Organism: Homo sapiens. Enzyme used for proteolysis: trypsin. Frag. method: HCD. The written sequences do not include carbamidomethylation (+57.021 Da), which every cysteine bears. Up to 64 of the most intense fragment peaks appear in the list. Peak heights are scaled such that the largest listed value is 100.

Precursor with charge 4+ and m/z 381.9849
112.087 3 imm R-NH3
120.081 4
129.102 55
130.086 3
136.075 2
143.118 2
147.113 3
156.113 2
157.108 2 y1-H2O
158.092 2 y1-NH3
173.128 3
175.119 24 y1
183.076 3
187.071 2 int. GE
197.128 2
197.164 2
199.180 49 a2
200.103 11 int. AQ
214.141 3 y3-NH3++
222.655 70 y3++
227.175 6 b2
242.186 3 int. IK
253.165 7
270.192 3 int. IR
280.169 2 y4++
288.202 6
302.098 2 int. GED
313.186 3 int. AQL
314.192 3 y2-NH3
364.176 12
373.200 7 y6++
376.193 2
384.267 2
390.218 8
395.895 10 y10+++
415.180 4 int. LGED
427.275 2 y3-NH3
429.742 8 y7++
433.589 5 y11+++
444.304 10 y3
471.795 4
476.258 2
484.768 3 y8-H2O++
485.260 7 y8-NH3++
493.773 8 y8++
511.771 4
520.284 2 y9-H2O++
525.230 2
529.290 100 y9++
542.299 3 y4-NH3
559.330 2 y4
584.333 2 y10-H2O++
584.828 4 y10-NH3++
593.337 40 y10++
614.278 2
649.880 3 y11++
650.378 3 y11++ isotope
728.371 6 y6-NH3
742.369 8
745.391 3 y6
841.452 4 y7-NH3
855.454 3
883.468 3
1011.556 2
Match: LIIKAQLGEDIRR
Match probability: 0.99
Modified residues: none | Error: -2.8 ppm | Protein's organism: Homo sapiens | Measured neutral mass: 1523.910 Da | Order not shown by the fragments: G8-E9, I11-R12